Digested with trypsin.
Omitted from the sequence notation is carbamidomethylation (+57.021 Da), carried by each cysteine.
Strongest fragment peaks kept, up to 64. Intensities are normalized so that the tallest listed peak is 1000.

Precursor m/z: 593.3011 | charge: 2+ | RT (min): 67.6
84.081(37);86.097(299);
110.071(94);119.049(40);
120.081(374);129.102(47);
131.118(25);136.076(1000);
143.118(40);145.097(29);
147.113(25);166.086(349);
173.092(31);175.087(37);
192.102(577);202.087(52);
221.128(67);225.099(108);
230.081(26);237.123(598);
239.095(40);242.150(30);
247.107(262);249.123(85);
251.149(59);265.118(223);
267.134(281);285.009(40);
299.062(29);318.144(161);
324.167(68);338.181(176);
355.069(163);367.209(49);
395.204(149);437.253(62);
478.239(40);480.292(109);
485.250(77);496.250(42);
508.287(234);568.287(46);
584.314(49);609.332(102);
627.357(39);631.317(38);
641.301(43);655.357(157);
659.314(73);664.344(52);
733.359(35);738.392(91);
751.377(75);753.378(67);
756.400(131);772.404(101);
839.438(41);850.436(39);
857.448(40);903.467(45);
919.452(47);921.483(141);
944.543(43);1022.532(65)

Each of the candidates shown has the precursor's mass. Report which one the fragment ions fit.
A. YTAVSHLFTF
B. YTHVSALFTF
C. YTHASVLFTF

A fits best. Matched b and y ions stand at 10 for A, 8 for B and 8 for C.

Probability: 99%
Matched peaks: {"136.076": "imm(Y)", "237.123": "a(2)", "120.081": "imm(F)", "166.086": "y(1)", "86.097": "imm(L/I)", "267.134": "y(2)", "247.107": "b(2)-H2O", "265.118": "b(2)", "338.181": "internal SHL", "318.144": "b(3)-H2O", "395.204": "internal AVSH", "921.483": "y(8)", "225.099": "internal SH", "772.404": "b(7)", "110.071": "imm(H)", "249.123": "y(2)-H2O", "485.250": "internal SHLF", "751.377": "y(6)", "659.314": "b(6)", "324.167": "internal VSH", "1022.532": "y(9)", "437.253": "internal VSHL", "251.149": "internal HL", "664.344": "y(5)", "903.467": "y(8)-H2O", "641.301": "b(6)-H2O", "850.436": "y(7)", "631.317": "a(6)", "733.359": "y(6)-H2O", "173.092": "internal TA", "145.097": "internal TA-CO"}